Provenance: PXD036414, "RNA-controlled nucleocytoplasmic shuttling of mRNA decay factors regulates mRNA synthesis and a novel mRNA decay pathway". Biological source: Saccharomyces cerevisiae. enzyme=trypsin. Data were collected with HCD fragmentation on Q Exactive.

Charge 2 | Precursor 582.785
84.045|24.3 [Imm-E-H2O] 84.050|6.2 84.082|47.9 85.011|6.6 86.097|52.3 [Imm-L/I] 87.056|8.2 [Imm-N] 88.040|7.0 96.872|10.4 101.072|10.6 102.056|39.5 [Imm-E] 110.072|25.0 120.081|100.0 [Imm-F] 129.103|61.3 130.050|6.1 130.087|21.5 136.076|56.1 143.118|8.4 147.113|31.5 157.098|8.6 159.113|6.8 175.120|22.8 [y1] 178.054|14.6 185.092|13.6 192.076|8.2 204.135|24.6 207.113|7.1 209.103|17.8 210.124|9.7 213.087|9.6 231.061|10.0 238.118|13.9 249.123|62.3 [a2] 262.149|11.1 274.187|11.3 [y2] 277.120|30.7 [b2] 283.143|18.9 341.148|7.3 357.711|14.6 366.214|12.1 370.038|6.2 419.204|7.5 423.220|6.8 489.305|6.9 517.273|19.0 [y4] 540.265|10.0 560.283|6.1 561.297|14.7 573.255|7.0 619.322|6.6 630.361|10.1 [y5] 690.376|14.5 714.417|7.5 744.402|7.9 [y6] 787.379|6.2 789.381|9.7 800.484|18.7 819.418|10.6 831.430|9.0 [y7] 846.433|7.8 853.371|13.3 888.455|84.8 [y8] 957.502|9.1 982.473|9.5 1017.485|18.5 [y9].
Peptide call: FEGSNINEVR (very high, 99%)
Monoisotopic mass: 1163.5571 Da; Intensity explained: 42%; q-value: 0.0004; Protein match: Minichromosome maintenance protein 10 (MCM10, P32354); Position in protein: 86-95; Protein's organism: Saccharomyces cerevisiae; Observed mass: 1163.555 Da